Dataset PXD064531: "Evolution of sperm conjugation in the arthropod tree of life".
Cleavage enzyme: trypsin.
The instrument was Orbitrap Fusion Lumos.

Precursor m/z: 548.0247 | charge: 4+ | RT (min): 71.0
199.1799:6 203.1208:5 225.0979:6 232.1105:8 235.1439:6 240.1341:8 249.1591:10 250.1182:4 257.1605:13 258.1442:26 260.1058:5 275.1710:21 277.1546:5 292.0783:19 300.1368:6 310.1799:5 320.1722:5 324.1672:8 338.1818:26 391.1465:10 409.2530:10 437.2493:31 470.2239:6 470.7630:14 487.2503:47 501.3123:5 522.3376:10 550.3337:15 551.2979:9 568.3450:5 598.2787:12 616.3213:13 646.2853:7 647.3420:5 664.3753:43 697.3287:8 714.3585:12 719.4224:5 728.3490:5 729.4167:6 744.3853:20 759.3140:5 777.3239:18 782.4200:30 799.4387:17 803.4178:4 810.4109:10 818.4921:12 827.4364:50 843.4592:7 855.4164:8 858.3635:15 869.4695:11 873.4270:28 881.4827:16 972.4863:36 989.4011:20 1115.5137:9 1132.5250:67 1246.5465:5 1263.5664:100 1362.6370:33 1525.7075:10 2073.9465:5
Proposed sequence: LSHVINYVMC(+57.02)VEKEPDQK, 99%
Modifications: carbamidomethylation on C10 | Formula: C95H153N25O30S2 | Calculated mass: 2188.0657 Da | Precursor mass error: +1.8 ppm | Bond coverage: 12 of 17 | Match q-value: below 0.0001 | Measured neutral mass: 2188.070 Da | Residues the ladder does not order: L1-H3, K13-E14, P15-D16, Q17-K18
Explained peaks:
mz,ion
225.0979,int SH
232.1105,int C(+57.02)V-CO
257.1605,y2-H2O
258.1442,y2-NH3
260.1058,int C(+57.02)V
275.1710,y2
292.0783,int MC(+57.02)
300.1368,y5-NH3++
320.1722,b3-H2O
324.1672,int SHV
338.1818,b3
391.1465,int VMC(+57.02)
409.2530,a4
437.2493,b4
470.2239,y4-NH3
487.2503,y4
522.3376,a5
550.3337,b5
598.2787,y5-H2O
647.3420,b6-NH3
664.3753,b6
744.3853,y6
799.4387,a7
810.4109,b7-NH3
827.4364,b7
855.4164,y7-H2O
873.4270,y7
972.4863,y8
1132.5250,y9
1246.5465,y10-NH3
1263.5664,y10
1362.6370,y11
1525.7075,y12